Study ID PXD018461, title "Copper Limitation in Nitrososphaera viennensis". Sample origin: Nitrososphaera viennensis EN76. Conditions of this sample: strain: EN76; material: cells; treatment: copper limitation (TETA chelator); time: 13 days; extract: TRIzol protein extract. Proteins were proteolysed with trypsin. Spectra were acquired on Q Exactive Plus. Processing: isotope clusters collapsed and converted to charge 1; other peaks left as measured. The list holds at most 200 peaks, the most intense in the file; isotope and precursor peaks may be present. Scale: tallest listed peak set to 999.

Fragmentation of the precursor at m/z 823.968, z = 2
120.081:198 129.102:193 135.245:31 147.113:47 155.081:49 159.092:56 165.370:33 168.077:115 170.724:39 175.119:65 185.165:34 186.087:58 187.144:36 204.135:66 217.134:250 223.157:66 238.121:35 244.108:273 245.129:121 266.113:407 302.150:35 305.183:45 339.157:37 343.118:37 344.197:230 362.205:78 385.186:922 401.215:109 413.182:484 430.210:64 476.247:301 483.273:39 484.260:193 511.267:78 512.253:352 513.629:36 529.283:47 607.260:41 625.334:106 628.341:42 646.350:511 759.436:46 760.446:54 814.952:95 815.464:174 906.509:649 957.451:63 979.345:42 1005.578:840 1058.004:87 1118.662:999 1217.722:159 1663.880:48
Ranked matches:
  QGPFVIVFLGINGTGK, probability 99%
Calculated mass: 1645.9192 Da | Source protein: Signal recognition particle receptor FtsY (ftsY, A0A060HW94) | Location: 105-120 | Neutral mass: 1645.921 Da | Stretches of unproven order: Q1-G2, P3-F4, G10-I11
Assigned peaks: immonium F = 120.081; y1-H2O = 129.102; y1 = 147.113; int GP = 155.081; b2-H2O = 168.077; b2 = 186.087; y2 = 204.135; int PF-CO = 217.134; int PF = 245.129; b3-NH3 = 266.113; int GPF = 302.150; y3 = 305.183; y4-H2O = 344.197; y4 = 362.205; b4-NH3 = 413.182; b4 = 430.210; y5 = 476.247; b5-H2O = 511.267; b5-NH3 = 512.253; b5 = 529.283; b6-NH3 = 625.334; y7-H2O = 628.341; y7 = 646.350; y8 = 759.436; prec-NH3^2+ = 815.464; y9 = 906.509; y10 = 1005.578; y11 = 1118.662; y12 = 1217.722